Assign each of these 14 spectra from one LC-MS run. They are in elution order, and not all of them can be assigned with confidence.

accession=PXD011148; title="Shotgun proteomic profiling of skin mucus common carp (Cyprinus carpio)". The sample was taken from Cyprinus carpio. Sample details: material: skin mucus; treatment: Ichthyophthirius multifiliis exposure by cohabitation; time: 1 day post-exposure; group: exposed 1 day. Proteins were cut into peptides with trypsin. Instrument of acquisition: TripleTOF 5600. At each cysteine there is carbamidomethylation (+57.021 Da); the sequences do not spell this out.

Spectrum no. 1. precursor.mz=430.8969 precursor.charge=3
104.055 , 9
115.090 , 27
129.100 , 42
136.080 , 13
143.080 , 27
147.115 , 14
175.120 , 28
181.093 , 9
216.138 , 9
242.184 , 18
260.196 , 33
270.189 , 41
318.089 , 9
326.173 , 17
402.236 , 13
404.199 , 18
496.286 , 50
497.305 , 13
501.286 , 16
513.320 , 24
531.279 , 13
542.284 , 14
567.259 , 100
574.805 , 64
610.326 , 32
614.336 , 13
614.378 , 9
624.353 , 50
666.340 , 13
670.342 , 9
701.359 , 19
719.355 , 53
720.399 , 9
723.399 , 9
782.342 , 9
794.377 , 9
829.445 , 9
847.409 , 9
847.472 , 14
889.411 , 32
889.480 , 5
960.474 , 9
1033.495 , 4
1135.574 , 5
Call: AAGMLKAEGSDIK
Match confidence: 0.80
Alternative assignments: another sequence or form (confidence 0.20)
Fragment matches: 147.115 y(1), 260.196 y(2), 719.355 y(7), 574.805 y(11)++, 610.326 y(12)++, 143.080 b(2), 242.184 y(2)-H2O, 701.359 y(7)-H2O, 829.445 y(8)-H2O, 104.055 imm(M)

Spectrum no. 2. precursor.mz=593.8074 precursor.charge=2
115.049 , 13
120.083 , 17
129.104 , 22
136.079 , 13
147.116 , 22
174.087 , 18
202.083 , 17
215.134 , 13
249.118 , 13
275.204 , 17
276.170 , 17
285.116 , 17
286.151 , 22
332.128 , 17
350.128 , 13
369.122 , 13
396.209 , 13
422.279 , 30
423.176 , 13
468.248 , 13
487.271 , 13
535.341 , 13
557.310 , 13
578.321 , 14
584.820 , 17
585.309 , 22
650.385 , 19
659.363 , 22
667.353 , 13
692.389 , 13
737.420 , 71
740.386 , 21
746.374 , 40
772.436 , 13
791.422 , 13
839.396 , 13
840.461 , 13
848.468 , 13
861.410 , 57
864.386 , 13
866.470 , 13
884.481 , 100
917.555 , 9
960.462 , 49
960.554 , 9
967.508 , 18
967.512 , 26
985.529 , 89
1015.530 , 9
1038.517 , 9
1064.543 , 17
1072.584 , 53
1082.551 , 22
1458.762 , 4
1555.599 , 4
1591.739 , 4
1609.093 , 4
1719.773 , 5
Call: NSTFSDIFKK
Match confidence: 0.99
Alternative assignments: -
Fragment matches: 275.204 y(2), 422.279 y(3), 650.385 y(5), 737.420 y(6), 884.481 y(7), 985.529 y(8), 1072.584 y(9), 202.083 b(2), 866.470 y(7)-H2O, 967.512 y(8)-H2O, 285.116 b(3)-H2O, 174.087 a(2), 276.170 int(FK), 120.083 imm(F)

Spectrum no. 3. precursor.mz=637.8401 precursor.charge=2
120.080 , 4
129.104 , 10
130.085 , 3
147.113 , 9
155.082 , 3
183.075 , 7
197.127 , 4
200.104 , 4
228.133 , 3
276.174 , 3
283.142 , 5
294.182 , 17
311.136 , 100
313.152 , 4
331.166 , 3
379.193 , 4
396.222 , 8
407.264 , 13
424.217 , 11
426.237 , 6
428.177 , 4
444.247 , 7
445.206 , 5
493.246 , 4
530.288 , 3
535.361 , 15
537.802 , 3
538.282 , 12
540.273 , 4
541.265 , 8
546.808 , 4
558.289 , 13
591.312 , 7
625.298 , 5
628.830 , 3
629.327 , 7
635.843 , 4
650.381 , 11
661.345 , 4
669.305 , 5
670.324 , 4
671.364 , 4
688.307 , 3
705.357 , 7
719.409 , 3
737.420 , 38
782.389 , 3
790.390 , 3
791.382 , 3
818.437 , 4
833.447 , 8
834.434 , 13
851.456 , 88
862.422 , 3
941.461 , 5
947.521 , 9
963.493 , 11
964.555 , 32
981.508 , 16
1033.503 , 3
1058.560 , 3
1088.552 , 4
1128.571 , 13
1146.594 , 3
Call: [-17.0265]-QAQLNSDKLFK
Match confidence: 0.99
Alternative assignments: -
Fragment matches: 147.113 y(1), 294.182 y(2), 407.264 y(3), 535.361 y(4), 650.381 y(5), 737.420 y(6), 851.456 y(7), 426.237 y(7)++, 964.555 y(8), 546.808 y(9)++, 183.075 b(2), 311.136 b(3), 424.217 b(4), 625.298 b(6), 981.508 b(9), 1128.571 b(10), 129.104 y(1)-H2O, 130.085 y(1)-NH3, 719.409 y(6)-H2O, 833.447 y(7)-H2O, 834.434 y(7)-NH3, 947.521 y(8)-NH3, 537.802 y(9)-H2O++, 538.282 y(9)-NH3++, 1146.594 y(10)-NH3, 963.493 b(9)-H2O, 155.082 a(2), 283.142 a(3), 396.222 a(4), 628.830 prec-H2O++, 629.327 prec-NH3++, 200.104 int(AQ), 228.133 int(LN), 444.247 int(SDKL), 445.206 int(NSDK), 120.080 imm(F)

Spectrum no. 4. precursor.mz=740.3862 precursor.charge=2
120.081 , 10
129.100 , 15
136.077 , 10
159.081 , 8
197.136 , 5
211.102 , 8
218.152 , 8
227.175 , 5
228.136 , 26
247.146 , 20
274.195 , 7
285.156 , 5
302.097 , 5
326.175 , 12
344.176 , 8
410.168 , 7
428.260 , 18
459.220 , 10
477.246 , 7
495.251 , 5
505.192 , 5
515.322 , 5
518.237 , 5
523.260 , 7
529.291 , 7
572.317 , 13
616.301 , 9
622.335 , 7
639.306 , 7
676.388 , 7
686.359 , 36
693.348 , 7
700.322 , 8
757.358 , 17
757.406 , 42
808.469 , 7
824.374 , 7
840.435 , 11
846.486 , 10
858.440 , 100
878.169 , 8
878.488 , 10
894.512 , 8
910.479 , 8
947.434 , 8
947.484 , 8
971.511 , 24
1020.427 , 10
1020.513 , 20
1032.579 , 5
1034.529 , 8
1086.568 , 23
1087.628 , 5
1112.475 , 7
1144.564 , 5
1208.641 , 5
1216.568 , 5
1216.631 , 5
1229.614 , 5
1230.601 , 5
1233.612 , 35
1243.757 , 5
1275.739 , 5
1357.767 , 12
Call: no confident match

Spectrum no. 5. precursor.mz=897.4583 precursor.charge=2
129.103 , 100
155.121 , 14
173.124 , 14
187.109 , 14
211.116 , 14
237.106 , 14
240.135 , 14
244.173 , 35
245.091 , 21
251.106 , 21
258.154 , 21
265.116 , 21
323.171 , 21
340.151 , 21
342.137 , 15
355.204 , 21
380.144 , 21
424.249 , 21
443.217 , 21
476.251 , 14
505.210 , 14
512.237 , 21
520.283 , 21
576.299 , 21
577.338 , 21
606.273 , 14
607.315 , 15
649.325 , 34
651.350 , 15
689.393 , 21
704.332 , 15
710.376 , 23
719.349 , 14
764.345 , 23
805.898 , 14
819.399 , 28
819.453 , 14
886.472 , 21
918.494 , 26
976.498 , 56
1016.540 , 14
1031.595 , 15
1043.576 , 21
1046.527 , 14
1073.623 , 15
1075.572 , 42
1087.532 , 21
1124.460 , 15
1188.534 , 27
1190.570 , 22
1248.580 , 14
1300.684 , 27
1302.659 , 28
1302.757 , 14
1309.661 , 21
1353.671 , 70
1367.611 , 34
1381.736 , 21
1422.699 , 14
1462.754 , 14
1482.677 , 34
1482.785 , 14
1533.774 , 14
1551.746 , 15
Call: no peptide assigned

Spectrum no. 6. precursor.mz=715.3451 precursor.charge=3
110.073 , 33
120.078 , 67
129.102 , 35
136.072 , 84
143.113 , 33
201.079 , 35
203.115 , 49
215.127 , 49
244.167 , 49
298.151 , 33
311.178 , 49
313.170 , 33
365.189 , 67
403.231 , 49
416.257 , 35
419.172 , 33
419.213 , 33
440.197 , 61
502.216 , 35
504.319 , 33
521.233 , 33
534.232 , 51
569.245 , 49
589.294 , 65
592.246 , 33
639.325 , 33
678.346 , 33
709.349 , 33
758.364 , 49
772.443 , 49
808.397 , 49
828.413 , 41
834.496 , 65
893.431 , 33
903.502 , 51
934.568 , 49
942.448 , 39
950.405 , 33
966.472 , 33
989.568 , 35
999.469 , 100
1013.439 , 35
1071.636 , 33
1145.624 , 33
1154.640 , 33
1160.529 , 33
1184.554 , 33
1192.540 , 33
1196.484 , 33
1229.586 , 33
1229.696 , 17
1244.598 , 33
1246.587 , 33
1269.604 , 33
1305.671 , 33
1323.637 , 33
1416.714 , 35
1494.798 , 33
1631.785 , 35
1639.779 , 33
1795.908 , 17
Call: no reliable match

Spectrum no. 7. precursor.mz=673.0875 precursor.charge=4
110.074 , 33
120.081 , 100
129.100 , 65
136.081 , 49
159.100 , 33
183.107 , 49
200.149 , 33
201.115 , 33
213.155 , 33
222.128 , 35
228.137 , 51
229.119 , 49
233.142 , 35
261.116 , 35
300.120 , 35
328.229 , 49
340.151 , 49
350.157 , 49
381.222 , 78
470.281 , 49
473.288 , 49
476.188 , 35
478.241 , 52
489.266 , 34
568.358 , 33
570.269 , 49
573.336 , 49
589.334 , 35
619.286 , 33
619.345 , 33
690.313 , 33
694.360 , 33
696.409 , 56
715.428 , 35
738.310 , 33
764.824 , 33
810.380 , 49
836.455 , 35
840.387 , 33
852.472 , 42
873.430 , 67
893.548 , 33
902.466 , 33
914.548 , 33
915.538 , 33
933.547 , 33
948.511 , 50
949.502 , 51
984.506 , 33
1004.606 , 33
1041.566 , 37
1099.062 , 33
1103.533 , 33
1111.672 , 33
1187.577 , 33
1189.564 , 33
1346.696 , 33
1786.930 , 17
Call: unidentified

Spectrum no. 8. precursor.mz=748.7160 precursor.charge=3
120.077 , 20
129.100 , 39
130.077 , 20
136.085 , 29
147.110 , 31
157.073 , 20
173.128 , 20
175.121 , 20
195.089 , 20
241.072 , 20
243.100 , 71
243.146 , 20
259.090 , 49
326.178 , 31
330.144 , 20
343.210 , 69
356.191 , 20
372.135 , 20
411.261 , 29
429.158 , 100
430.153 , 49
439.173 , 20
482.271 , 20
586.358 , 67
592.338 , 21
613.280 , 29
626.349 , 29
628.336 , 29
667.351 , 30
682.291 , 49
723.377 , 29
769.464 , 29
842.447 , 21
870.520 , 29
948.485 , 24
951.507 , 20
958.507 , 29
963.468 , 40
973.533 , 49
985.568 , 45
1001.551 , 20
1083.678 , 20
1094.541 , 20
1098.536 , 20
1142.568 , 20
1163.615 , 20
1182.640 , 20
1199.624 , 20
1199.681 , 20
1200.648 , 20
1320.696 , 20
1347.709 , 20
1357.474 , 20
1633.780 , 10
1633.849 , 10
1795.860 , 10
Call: unknown

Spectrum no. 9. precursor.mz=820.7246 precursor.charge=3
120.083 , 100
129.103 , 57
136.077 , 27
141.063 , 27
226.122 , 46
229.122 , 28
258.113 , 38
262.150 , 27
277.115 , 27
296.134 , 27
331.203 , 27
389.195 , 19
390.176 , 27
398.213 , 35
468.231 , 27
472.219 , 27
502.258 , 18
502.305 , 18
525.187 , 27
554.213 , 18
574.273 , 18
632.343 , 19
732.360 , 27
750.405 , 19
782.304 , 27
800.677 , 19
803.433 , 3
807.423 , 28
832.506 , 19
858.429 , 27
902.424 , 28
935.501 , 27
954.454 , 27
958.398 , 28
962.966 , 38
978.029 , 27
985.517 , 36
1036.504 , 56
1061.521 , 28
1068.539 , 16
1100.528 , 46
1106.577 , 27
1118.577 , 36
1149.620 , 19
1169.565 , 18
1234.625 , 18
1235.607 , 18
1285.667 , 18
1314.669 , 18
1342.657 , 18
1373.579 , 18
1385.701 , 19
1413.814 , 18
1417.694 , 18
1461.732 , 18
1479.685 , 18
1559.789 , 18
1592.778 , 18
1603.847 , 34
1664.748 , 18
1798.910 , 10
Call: no reliable match

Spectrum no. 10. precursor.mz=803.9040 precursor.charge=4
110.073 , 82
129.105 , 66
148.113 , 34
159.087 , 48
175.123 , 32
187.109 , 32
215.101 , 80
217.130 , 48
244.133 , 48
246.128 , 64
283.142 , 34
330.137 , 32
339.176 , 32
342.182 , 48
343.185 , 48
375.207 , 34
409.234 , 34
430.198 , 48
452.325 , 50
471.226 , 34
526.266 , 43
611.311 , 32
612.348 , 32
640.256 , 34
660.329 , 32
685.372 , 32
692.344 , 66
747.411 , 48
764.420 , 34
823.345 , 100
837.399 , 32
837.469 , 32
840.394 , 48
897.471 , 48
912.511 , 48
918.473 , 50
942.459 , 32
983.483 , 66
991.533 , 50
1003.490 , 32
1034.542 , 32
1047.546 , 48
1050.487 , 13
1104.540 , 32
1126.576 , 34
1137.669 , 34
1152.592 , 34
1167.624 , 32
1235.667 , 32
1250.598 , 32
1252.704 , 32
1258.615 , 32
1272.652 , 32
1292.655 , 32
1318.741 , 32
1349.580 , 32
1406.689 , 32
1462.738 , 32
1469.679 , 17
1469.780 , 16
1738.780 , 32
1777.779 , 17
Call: unidentified

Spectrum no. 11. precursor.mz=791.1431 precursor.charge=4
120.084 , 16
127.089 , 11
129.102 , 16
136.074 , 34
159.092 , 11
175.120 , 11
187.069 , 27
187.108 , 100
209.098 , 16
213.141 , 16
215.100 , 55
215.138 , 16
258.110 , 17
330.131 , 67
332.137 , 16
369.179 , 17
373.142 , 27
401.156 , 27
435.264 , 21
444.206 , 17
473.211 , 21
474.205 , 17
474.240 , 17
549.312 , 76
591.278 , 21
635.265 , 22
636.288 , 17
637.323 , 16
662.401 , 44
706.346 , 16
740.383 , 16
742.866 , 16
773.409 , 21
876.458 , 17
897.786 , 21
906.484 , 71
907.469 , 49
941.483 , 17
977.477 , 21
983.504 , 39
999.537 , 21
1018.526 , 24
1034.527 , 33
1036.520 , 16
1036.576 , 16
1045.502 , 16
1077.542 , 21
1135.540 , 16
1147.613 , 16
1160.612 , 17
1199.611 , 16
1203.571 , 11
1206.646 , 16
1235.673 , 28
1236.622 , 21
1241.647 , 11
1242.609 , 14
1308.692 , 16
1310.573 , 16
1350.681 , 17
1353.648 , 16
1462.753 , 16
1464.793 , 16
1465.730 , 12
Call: unknown

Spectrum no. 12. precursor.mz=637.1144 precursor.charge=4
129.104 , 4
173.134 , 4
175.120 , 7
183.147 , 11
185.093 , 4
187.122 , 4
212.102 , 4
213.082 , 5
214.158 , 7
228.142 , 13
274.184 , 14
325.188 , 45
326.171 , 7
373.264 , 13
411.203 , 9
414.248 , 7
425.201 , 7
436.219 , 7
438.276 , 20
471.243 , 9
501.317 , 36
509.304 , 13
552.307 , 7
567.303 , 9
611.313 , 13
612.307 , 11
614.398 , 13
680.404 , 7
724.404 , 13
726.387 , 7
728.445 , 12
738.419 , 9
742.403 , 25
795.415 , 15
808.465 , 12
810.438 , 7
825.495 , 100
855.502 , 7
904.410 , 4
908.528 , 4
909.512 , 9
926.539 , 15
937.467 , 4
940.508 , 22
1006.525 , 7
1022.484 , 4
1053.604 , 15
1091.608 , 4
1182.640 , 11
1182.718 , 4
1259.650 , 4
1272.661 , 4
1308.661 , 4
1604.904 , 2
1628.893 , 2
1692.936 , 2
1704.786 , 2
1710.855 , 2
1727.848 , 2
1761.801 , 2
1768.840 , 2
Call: none found

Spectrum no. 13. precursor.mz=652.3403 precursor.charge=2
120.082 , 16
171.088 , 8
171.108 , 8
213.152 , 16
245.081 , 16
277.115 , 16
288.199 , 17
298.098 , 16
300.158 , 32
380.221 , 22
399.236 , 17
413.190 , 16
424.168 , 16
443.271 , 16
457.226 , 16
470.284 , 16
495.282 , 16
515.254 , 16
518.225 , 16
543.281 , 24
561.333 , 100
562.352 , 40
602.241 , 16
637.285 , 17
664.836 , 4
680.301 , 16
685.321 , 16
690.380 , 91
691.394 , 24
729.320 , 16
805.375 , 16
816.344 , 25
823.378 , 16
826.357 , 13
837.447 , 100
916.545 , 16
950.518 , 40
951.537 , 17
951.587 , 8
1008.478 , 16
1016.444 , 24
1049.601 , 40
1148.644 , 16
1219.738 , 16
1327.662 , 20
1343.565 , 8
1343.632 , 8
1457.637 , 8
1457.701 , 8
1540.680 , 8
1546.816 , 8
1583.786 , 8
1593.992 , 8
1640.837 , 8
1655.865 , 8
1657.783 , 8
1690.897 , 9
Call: not identified

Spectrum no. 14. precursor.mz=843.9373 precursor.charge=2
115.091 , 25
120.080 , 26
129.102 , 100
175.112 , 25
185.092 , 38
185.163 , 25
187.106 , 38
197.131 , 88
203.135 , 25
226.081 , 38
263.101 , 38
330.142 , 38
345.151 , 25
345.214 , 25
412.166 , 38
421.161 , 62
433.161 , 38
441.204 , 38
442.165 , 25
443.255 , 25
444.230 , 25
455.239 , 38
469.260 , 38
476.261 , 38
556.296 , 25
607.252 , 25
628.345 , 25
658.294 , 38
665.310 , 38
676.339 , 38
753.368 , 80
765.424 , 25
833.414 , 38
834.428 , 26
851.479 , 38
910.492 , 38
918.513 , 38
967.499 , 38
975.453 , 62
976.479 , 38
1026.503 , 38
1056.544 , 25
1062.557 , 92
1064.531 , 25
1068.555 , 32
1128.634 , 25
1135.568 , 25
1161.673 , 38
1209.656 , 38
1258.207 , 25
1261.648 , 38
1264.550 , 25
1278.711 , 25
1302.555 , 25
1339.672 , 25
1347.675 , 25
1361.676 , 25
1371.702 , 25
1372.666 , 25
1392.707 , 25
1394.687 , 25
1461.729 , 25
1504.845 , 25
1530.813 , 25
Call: unidentified